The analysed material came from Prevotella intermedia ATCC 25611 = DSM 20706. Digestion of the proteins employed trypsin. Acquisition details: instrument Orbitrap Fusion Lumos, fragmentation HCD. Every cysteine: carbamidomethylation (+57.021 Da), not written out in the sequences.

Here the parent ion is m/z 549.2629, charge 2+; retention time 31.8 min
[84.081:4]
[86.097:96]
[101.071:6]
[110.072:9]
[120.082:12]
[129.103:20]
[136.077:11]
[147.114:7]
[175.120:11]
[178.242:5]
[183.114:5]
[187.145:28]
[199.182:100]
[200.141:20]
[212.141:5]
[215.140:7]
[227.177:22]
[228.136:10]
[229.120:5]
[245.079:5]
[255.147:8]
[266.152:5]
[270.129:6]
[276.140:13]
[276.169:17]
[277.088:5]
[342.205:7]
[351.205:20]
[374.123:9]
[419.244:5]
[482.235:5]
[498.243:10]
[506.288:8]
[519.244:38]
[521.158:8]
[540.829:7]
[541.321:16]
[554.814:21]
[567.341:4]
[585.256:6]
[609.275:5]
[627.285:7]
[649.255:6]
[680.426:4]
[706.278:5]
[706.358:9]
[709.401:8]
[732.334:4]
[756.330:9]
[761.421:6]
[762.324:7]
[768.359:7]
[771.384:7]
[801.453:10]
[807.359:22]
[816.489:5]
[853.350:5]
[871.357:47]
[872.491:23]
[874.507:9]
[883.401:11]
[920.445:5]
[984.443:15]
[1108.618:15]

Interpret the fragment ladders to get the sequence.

The precursor ion at m/z 549.2629 carries charge 2+, so its neutral mass is 1096.511 Da.

Beginning at water plus a proton (19.018), read the y ions from the C-terminus:
y 351.205: +332.187 = residues left unassigned
y 498.243: +147.038 = M(+15.99)
y 627.285: +129.042 = E
y 756.330: +129.045 = E
y 871.357: +115.027 = D
y 984.443: +113.086 = L/I
Difference between MH+ and the last y ion: 113.08 = L/I

b ions, from the N-terminus, starting at a proton (1.007):
b2 227.177: +226.170 = maybe L/I + L/I
b3 342.205: +115.028 = D

These singly charged ions give only part of the sequence: LLDEEM(ox)[332.187 Da]. Leu and Ile weigh the same, so both are written L.

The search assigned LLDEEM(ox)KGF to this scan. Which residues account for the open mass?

KGF accounts for the 332.187 gap (calc. 332.185).
Its calculated mass is 1096.511 Da, and the precursor gives 1096.511.

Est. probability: 99%
Fragment assignments: y3 = 351.205, y4 = 498.243, y5 = 627.285, y6 = 756.330, y7 = 871.357, y8 = 984.443, b2 = 227.177, b3 = 342.205, y5-H2O = 609.275, y7-CH4SO = 807.359, y7-H2O = 853.350, y8-CH4SO = 920.445, a2 = 199.182, int(LD) = 229.120, int(DE) = 245.079, int(M(ox)K) = 276.140, int(EM(ox)) = 277.088, int(DEE) = 374.123, int(DEEM(ox)) = 521.158, immonium K-NH3 = 84.081, immonium L/I = 86.097, immonium F = 120.082